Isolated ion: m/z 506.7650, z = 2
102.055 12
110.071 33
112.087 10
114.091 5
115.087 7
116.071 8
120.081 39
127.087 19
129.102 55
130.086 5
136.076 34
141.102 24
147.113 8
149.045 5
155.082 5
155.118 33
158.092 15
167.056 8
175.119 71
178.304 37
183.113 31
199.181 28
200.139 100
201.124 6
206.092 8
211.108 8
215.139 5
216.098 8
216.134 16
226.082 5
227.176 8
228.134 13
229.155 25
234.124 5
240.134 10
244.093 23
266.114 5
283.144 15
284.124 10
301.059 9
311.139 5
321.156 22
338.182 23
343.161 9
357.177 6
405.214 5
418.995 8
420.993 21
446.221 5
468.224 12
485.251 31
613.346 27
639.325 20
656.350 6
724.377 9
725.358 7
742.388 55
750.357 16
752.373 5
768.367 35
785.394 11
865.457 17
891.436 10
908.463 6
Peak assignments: 102.055 (immonium E) | 112.087 (immonium R-17) | 120.081 (immonium F) | 136.076 (immonium Y) | 158.092 (y1-17) | 175.119 (y1) | 200.139 (a2) | 211.108 (b2-17) | 228.134 (b2) | 321.156 (y2-17) | 338.182 (y2) | 357.177 (b3) | 468.224 (y3-17) | 485.251 (y3) | 639.325 (y4-17) | 656.350 (y4) | 768.367 (y5-17) | 785.394 (y5)
Peptide call: NIEK[+43.0058]FYR (confidence 75%); alternatively [+43.0058]-NIEKFYR (confidence 10%)
Source protein: Carbonic anhydrase (O3P69_014274, A0AAW0TB33); Position in protein: 210-216; Organism: Scylla paramamosain; Measured neutral mass: 1011.515 Da

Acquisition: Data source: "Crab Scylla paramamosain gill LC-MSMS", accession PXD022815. The sample was obtained from Scylla paramamosain. The protease used was trypsin. For these measurements the instrument was Orbitrap Fusion Lumos and fragmentation was done by HCD.